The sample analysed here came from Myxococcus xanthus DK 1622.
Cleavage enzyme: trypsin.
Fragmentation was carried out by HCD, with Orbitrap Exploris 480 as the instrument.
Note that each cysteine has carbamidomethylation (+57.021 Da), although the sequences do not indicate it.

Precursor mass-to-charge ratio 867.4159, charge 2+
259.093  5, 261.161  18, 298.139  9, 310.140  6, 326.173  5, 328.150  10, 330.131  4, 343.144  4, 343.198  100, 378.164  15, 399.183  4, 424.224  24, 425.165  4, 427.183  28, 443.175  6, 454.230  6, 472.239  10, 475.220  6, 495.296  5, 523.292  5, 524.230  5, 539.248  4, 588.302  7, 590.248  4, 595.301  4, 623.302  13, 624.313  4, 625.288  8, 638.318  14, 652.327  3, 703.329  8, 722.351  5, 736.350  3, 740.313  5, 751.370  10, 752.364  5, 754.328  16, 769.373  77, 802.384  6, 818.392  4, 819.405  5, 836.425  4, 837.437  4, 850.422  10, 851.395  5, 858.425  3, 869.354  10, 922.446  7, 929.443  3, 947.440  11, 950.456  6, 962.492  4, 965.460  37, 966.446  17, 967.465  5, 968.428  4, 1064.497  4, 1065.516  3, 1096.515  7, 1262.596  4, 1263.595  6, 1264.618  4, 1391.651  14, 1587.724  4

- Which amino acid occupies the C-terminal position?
  Glutamine [Q].

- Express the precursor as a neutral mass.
  The value is 1732.817 Da, the product of (m/z − 1.00728) and 2.

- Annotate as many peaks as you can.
  internal EE: 259.09
b2: 261.16
internal EPA: 298.14
internal PTE-H2O: 310.14
y3-NH3: 326.17
internal PTE: 328.15
internal AEE: 330.13
y3: 343.20
internal YVD: 378.16
b3: 424.22
internal EPAE: 427.18
internal DPTE: 443.18
y4-H2O: 454.23
y4: 472.24
internal YVDP: 475.22
a4: 495.30
b4: 523.29
internal PAEEPV: 623.30
b5: 638.32
y7-H2O: 751.37
y7: 769.37
b7: 836.43
b8: 965.46
y10: 1096.52
b11: 1262.60
b11 M+1: 1263.60

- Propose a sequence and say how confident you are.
  FLYVDPTEPAEEPVQ - 0.99

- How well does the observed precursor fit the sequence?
  Theory gives m/z 867.4171; the error is then -1.3 ppm.

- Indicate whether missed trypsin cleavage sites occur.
  It has none.

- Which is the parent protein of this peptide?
  FHA domain protein (MXAN_2464, Q1D9I9), residues 227 to 241.

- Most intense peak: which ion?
  The ion y3 accounts for m/z 343.198: the last 3 residues (PVQ), charge 1+.